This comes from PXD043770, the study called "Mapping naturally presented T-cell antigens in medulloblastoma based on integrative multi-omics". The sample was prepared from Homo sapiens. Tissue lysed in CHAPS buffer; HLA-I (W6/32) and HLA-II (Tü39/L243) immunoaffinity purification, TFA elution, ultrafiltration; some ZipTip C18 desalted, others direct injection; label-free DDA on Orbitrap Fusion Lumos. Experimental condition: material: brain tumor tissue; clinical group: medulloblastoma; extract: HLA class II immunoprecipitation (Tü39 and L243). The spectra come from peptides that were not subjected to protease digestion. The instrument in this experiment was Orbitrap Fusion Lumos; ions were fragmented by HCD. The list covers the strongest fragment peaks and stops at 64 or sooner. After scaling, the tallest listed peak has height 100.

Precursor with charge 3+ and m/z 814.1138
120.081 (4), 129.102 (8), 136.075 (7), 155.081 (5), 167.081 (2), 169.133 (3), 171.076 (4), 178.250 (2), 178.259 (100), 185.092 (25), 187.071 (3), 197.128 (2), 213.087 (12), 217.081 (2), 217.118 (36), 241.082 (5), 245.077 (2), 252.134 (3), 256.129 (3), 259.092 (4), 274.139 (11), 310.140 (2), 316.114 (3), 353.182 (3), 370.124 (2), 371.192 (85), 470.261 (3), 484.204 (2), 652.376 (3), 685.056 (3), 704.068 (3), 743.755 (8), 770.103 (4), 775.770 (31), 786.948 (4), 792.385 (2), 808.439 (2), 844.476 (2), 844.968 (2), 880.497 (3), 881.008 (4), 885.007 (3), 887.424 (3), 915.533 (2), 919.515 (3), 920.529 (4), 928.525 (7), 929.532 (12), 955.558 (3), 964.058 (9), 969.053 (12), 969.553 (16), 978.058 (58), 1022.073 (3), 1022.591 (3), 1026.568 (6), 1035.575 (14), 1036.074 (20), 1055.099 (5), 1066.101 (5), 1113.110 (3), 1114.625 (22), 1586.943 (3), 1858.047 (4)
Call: DPPSSPVKGYRIVYKPVSVPGPT, strong
Modifications: none
Elemental formula: C113H178N28O32
Monoisotopic mass: 2439.3162 Da
Error: +1.4 ppm
Share of listed intensity explained: 47%
Measured neutral mass: 2439.320 Da
Order not fixed by the main ion series: P6-V7, K8-S18, P22-T23
Ion assignments:
120.081 4 ?
129.102 8 ?
136.075 7 imm. Y
155.081 5 ?
167.081 2 ?
169.133 3 ?
171.076 4 ?
178.250 2 ?
178.259 100 ?
185.092 25 a2
187.071 3 ?
197.128 2 ?
213.087 12 b2
217.081 2 ?
217.118 36 y2
241.082 5 ?
245.077 2 ?
252.134 3 int PGP
256.129 3 y3-H2O
259.092 4 ?
274.139 11 y3
310.140 2 b3
316.114 3 ?
353.182 3 y4-H2O
370.124 2 ?
371.192 85 y4
470.261 3 y5
484.204 2 b5
652.376 3 ?
685.056 3 ?
704.068 3 ?
743.755 8 ?
770.103 4 ?
775.770 31 y22+++
786.948 4 ?
792.385 2 ?
808.439 2 precursor-NH3+++
844.476 2 ?
844.968 2 ?
880.497 3 ?
881.008 4 y16++
885.007 3 ?
887.424 3 ?
915.533 2 ?
919.515 3 ?
920.529 4 ?
928.525 7 ?
929.532 12 ?
955.558 3 ?
964.058 9 ?
969.053 12 ?
969.553 16 ?
978.058 58 ?
1022.073 3 ?
1022.591 3 y19++
1026.568 6 y10-H2O
1035.575 14 b19++
1036.074 20 b19++ M+1
1055.099 5 ?
1066.101 5 y20++
1113.110 3 ?
1114.625 22 y21++
1586.943 3 ?
1858.047 4 ?